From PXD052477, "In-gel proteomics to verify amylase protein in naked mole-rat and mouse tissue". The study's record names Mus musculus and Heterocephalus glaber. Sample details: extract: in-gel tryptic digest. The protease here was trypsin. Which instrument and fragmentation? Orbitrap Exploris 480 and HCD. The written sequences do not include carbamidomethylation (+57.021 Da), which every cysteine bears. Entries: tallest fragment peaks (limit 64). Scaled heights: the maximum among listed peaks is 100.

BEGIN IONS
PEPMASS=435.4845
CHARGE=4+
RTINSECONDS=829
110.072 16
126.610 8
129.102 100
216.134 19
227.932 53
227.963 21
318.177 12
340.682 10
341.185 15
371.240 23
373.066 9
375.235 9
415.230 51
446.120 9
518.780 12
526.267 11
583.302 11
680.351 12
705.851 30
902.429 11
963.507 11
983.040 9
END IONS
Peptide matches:
#1 SKIGSTEN(deam)LKHQPGGGK [probable, 85%]
#2 something else [unlikely, 15%]
Mods: deamidation on N8 | Formula: C73H123N23O26 | Mass error: +4.6 ppm | Share of listed intensity explained: 59% | Order taken from the database: S1-K2, G4-T6, N8-K10, H11-Q12, G14-K17
Fragment ions: imm(H) = 110.072 | y1-H2O = 129.102 | b2 = 216.134 | y4 = 318.177 | y5 = 415.230 | y10²⁺ = 518.780 | y6-NH3 = 526.267 | y11²⁺ = 583.302 | y7 = 680.351 | y14²⁺ = 705.851